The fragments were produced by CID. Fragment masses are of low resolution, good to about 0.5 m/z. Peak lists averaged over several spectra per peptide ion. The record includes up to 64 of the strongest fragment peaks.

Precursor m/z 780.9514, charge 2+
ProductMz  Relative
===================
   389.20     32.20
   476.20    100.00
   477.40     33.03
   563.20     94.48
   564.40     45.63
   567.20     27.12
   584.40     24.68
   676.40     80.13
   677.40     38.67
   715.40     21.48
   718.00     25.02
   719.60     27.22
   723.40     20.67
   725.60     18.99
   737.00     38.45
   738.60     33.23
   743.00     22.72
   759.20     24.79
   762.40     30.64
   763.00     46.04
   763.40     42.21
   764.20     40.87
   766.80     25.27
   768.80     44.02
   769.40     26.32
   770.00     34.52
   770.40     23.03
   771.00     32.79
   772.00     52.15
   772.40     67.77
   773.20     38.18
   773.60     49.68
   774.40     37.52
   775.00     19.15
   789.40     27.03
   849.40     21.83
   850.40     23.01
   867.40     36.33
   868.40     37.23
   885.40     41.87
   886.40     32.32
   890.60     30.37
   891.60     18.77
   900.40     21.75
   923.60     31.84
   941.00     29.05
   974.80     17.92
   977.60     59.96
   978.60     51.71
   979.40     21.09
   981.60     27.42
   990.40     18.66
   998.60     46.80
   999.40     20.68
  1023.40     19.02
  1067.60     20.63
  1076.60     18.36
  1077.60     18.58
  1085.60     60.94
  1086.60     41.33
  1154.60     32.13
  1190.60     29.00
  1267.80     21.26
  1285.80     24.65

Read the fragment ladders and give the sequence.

In neutral form, the 2+ precursor at m/z 780.9514 has a mass of 1559.888 Da.

y ladder as read from the C-terminus, with water plus a proton (19.018) as the base:
y 389.20: +370.18 = an unresolved gap
y 476.20: +87.00 = S
y 563.20: +87.00 = S
y 676.40: +113.20 = L/I
y 789.40: +113.00 = L/I
y 890.60: +101.20 = T
y 977.60: +87.00 = S
y 1076.60: +99.00 = V
y 1190.60: +114.00 = N
From the last y ion up to MH+: 370.30 = an unresolved gap

The b ladder begins at 1.007 (a proton) and is read from the N-terminus:
b 584.40: +583.39 = an unresolved gap
b 885.40: +301.00 = a gap, perhaps D + W
b 998.60: +113.20 = L/I
b 1085.60: +87.00 = S
b 1285.80: +200.20 = a gap, perhaps A + E, or C + P, or L/I + S, or T + V
Final b -> MH+ less water: 257.08 = a gap, perhaps A + W, or E + K/Q, or R + T

Joining the ladders at b 1285.80 and y 389.20: 113.10 = L/I

The steps fix [gap 370.30]NVSTLLSSL[gap 257.08], where a mass stands for residues that they leave open. Read L as L or I.

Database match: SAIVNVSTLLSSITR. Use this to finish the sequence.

The gap of 370.30 is SAIV, calculated 370.222.
The gap of 257.08 is TR, calculated 257.149.
The whole peptide comes to 1559.888 Da, against 1559.888 measured.

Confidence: 99%
Fragment assignments: y3 at 389.20, y4 at 476.20, y5 at 563.20, y6 at 676.40, y7 at 789.40, y8 at 890.60, y9 at 977.60, y10 at 1076.60, y11 at 1190.60, b6 at 584.40, b9 at 885.40, b10 at 998.60, b11 at 1085.60, b13 at 1285.80, b6-NH3 at 567.20, b10-NH3 at 981.60, b11-H2O at 1067.60, b13-H2O at 1267.80, p-H2O 2+ at 772.00, y4 isotope at 477.40, y6 isotope at 677.40, y8 isotope at 891.60, b10 isotope at 999.40, b11 isotope at 1086.60